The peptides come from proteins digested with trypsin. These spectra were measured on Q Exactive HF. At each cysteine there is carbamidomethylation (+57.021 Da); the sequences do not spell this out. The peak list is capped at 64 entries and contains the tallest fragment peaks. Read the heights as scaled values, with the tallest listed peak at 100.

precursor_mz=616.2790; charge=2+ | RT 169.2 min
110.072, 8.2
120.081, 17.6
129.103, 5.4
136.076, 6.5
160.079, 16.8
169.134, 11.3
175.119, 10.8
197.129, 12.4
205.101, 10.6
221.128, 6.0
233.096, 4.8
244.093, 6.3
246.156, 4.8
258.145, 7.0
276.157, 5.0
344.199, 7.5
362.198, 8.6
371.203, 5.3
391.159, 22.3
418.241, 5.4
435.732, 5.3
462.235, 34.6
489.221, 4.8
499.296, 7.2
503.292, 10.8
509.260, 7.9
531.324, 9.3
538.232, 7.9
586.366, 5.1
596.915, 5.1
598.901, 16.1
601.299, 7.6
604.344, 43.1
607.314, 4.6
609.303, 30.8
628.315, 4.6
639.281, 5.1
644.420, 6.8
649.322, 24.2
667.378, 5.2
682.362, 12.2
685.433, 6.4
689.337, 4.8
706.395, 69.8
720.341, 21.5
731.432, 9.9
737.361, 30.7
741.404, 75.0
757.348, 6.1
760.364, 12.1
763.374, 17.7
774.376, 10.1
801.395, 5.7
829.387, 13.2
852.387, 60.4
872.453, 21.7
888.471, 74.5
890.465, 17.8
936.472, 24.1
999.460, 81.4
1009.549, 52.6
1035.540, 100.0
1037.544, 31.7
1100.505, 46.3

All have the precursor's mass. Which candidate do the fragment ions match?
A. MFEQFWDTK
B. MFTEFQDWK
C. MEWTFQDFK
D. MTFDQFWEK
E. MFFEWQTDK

D (MTFDQFWEK).

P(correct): 0.99
Fragment ions: 276.157 [y2], 462.235 [y3], 609.303 [y4], 737.361 [y5], 852.387 [y6], 999.460 [y7], 1100.505 [y8], 233.096 [b2], 129.103 [y1-H2O], 258.145 [y2-H2O], 720.341 [y5-NH3], 205.101 [a2], 391.159 [internal-FDQ], 538.232 [internal-FDQF], 120.081 [immonium F]